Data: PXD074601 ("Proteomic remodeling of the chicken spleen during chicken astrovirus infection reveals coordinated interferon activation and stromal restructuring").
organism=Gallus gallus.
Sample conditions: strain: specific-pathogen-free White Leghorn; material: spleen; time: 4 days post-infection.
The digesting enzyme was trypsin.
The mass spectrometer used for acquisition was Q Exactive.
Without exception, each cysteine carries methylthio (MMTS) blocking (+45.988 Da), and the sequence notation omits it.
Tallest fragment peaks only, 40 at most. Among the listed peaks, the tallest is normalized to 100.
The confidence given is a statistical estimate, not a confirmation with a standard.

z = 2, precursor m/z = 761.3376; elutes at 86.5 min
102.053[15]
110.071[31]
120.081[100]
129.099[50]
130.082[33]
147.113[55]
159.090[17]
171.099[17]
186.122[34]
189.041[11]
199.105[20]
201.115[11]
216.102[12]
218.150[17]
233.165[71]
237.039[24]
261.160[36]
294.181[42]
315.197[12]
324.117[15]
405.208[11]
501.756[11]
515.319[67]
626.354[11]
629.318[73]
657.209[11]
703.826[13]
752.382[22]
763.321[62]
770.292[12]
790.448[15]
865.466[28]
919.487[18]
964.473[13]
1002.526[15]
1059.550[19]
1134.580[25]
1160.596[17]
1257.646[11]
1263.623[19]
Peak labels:
147.11	y1
294.18	y2
752.38	y6
865.47	y7
1002.53	y8
1059.55	y9
1160.60	y10
1257.65	y11
703.83	y12++
657.21	b6
770.29	b7
237.04	a2
199.11	int. PT
102.05	imm E
110.07	imm H
120.08	imm F
Best candidate: DCPTGHLTVEEFK (high)
Mods: only the fixed ones | Chemical formula: C65H100N16O22S2 | Error: -2.2 ppm | Bonds covered: 9 of 12 | Protein: Hippocalcin-like protein 1 (HPCAL1, P42324) | Position in protein: 37-49 | Precursor neutral mass: 1520.661 Da